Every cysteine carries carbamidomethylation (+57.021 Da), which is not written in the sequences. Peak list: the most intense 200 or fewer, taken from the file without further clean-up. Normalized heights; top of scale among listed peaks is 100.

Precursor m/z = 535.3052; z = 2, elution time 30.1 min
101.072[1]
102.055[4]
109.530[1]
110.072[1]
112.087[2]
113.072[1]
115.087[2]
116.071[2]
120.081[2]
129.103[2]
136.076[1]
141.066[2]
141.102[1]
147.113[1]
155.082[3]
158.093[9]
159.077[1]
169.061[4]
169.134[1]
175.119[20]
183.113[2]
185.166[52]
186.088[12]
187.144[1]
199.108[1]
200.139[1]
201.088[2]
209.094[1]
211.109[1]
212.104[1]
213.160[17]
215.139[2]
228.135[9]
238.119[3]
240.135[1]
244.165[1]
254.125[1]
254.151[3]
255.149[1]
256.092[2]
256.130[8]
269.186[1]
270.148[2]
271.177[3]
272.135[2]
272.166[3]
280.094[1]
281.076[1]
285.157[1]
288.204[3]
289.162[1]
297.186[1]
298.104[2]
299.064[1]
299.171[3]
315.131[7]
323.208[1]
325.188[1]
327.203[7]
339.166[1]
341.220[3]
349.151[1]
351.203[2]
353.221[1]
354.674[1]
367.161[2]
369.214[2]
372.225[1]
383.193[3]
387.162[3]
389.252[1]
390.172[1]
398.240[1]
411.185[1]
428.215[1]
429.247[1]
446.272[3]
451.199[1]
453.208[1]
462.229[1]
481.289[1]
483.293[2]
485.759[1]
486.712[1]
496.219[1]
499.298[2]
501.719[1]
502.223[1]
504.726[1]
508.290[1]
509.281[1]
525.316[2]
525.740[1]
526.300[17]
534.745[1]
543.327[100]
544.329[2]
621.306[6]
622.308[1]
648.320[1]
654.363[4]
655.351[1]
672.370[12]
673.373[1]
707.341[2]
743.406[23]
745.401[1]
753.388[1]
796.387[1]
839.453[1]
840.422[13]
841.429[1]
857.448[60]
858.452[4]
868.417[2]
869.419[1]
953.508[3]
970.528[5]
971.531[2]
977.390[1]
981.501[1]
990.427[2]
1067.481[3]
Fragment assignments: 175.119 = y1 +R | 288.204 = y2 +I | 389.252 = y3 +T | 446.272 = y4 +G | 543.327 = y5 +P | 272.166 = y5++ | 672.370 = y6 +E | 743.406 = y7 +A | 857.448 = y8 +N | 970.528 = y9 +L | 213.160 = b2 +VL | 327.203 = b3 +N | 398.240 = b4 +A | 158.093 = y1-NH3 | 271.177 = y2-NH3 | 372.225 = y3-NH3 | 429.247 = y4-NH3 | 525.316 = y5-H2O | 654.363 = y6-H2O | 840.422 = y8-NH3 | 953.508 = y9-NH3 | 185.166 = a2 | 526.300 = precursor-H2O++ | 141.066 = int. GT-H2O | 155.082 = int. PG | 159.077 = int. GT | 186.088 = int. NA | 187.144 = int. TI-CO | 200.139 = int. LN-CO | 201.088 = int. AE | 215.139 = int. TI | 228.135 = int. LN | 238.119 = int. PGT-H2O | 256.130 = int. PGT | 299.171 = int. LNA | 315.131 = int. NAE | 369.214 = int. PGTI | 428.215 = int. LNAE | 102.055 = E immonium | 112.087 = R-NH3 immonium | 544.329 = y5 13C | 673.373 = y6 13C | 841.429 = y8-NH3 13C | 858.452 = y8 13C | 971.531 = y9 13C
Putative peptide: VLNAEPGTIR
Confidence: 99%
Could also be: none
Share of listed intensity explained: 82%
Backbone bonds with an ion: 9 of 9
From protein: Nucleoside diphosphate kinase (ndk, A0AA87NRM1)
Position in protein: 93-102
Stretches of unproven order: none

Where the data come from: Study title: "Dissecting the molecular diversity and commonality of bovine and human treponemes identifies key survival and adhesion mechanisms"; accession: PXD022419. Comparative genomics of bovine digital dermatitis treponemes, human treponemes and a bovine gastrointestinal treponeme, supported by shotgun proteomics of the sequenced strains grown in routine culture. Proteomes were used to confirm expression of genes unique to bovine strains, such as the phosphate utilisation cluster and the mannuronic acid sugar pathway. The protein sample was treated with trypsin for digestion. MS instrument: Q Exactive.